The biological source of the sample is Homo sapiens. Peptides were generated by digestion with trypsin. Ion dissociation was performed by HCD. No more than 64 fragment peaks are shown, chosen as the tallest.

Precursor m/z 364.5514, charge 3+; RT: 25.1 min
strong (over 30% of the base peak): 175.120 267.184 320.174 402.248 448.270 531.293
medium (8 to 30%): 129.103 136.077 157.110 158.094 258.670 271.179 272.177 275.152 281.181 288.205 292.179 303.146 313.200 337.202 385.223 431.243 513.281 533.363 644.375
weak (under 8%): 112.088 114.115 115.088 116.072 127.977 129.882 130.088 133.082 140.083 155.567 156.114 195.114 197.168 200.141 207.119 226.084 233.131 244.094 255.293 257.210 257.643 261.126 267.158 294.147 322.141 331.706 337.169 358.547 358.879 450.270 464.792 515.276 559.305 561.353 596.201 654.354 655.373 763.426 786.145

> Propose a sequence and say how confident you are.
RYKIENIR (near certain, 99%)

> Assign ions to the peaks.
imm R-NH3 (112.09) | imm Y (136.08) | y1-H2O (157.11) | y1-NH3 (158.09) | y1 (175.12) | int(EN-H2O) (226.08) | int(EN) (244.09) | y2-NH3 (271.18) | b4-H2O(2+) (272.18) | b4(2+) (281.18) | y2 (288.21) | a2 (292.18) | b2-NH3 (303.15) | b2 (320.17) | precursor-H2O(3+) (358.55) | precursor-NH3(3+) (358.88) | y3-NH3 (385.22) | y3 (402.25) | b3-NH3 (431.24) | b3 (448.27) | y4-H2O (513.28) | y4 (531.29) | a4 (533.36) | b4 (561.35) | y5 (644.38)

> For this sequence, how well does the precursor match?
The calculated value is m/z 364.5489, and the resulting error is +7.0 ppm.

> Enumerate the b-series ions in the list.
b2, b3 and b4.

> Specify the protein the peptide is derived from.
Ubiquitin carboxyl-terminal hydrolase isozyme L5 (UCHL5, Q9Y5K5), residues 280 to 287.